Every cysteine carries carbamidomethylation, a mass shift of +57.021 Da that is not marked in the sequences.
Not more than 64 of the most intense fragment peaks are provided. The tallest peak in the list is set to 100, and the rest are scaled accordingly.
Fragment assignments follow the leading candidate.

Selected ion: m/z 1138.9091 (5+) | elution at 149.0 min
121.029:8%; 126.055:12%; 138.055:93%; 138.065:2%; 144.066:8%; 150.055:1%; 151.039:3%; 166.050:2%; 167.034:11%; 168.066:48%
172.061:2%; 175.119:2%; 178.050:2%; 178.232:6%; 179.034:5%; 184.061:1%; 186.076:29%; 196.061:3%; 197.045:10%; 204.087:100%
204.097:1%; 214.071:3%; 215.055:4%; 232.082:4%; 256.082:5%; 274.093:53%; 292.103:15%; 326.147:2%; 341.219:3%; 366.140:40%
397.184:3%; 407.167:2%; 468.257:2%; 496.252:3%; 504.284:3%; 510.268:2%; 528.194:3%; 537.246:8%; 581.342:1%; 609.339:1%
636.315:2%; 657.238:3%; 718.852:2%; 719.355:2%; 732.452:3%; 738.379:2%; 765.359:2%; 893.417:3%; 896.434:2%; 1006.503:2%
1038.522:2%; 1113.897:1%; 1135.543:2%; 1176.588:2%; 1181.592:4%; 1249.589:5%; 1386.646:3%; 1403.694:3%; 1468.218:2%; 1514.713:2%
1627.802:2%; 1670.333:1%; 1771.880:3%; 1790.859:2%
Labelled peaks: 204.087 [HexNAc] | 138.055 [HexNAc fragment] | 168.066 [HexNAc-2H2O] | 366.140 [HexHexNAc] | 186.076 [HexNAc-H2O] | 144.066 [HexNAc fragment] | 537.246 [y5] | 1249.589 [y11] | 1181.592 [Y1^3] | 397.184 [PNNA internal] | 893.417 [y8] | 1386.646 [y12] | 1771.880 [Y1^2] | 496.252 [b5] | 528.194 [Hex2HexNAc] | 175.119 [y1] | 636.315 [y6] | 765.359 [y7] | 1135.543 [y10] | 1006.503 [y9] | 1514.713 [y13] | 738.379 [b7] | 1038.522 [y18^2] | 326.147 [PNN internal] | 1790.859 [y15] | 510.268 [PNNAL internal] | 468.257 [a5] | 1627.802 [y14] | 1670.333 [Y0^2] | 609.339 [b6] | 1113.897 [Y0^3] | 581.342 [a6]
ID: VPNNALEGLENLTALYLQHNEIQEVGSSMR with an N-glycan of about 2351 Da, composition not settled, probable, 90%

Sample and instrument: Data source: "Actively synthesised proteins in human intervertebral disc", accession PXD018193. Taxon: Homo sapiens. Recorded for this sample: material: annulus fibrosus; clinical group: adolescent idiopathic scoliosis (young, non-degenerated); treatment: ex vivo explant culture with heavy arginine and lysine in hypoxia (1% oxygen); time: 7 days; medium: arginine- and lysine-free alpha-MEM with 10% dialysed FBS, Arg6 and Lys4. Protease for the digest: trypsin. Fragment spectra were generated by HCD and measured on Orbitrap Fusion Lumos.